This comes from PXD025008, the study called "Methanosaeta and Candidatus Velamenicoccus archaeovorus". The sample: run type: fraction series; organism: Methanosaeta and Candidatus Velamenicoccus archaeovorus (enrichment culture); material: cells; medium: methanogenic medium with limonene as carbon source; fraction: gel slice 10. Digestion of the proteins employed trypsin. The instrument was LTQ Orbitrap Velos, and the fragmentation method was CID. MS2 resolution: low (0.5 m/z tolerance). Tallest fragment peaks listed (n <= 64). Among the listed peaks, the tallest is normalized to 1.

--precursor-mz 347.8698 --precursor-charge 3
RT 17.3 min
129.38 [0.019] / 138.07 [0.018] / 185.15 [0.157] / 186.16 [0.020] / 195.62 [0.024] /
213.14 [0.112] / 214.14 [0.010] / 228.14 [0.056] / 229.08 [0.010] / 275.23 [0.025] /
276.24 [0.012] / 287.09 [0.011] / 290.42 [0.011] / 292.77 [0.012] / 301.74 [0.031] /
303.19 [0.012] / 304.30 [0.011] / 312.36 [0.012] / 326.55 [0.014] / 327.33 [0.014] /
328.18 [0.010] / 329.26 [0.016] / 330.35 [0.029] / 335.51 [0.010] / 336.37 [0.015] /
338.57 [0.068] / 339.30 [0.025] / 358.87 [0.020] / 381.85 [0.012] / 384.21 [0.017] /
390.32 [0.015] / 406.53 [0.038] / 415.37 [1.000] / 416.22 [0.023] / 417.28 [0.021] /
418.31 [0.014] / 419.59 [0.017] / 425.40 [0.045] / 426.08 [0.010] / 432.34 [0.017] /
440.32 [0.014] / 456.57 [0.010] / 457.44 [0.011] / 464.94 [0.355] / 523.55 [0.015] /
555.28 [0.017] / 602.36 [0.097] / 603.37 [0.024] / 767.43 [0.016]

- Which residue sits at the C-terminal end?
  Lysine, written K.

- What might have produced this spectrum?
  * IVLNPDDKK [99%]

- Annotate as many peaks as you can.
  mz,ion
275.23,y2
602.36,y5
301.74,y5(2+)
415.37,y7(2+)
464.94,y8(2+)
213.14,b2
185.15,a2
603.37,y5 13C

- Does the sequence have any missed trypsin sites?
  1 altogether: after K8.